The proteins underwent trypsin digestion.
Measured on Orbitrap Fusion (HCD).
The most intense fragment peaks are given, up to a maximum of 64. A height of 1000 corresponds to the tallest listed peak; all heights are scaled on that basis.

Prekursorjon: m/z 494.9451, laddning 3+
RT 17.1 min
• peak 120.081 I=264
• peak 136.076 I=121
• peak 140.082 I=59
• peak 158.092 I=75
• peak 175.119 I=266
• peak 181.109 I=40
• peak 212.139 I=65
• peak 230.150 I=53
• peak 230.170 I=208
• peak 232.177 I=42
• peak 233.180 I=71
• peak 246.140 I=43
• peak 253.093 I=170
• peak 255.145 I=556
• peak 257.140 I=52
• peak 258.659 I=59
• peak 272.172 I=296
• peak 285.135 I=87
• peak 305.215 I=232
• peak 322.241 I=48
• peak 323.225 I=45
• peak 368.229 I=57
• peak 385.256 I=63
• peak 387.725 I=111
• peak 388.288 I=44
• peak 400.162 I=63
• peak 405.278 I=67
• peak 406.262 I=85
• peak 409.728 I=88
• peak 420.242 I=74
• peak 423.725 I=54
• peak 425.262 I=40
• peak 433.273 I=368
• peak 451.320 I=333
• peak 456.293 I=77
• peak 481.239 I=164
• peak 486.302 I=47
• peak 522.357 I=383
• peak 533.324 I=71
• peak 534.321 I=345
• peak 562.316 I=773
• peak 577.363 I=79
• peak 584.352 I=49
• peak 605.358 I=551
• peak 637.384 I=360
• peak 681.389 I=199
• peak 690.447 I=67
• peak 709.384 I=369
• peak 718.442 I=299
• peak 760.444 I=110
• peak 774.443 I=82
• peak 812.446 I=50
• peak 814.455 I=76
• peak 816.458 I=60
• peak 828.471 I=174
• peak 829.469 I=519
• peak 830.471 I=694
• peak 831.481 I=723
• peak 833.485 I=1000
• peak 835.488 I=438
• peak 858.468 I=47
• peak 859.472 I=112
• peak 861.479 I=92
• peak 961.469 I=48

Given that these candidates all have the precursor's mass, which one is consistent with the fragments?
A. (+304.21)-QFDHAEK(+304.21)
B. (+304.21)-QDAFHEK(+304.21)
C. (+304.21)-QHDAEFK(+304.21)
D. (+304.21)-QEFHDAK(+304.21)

Best fit: D

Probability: 0.99
Labelled peaks: 120.081 is imm(F); 305.215 is intact tag; 387.725 is y4^2; 400.162 is int FHD; 405.278 is a1; 423.725 is b4^2; 433.273 is b1; 451.320 is y1; 481.239 is b5^2; 522.357 is y2; 534.321 is a2; 562.316 is b2; 637.384 is y3; 681.389 is a3; 709.384 is b3; 774.443 is y4; 961.469 is b5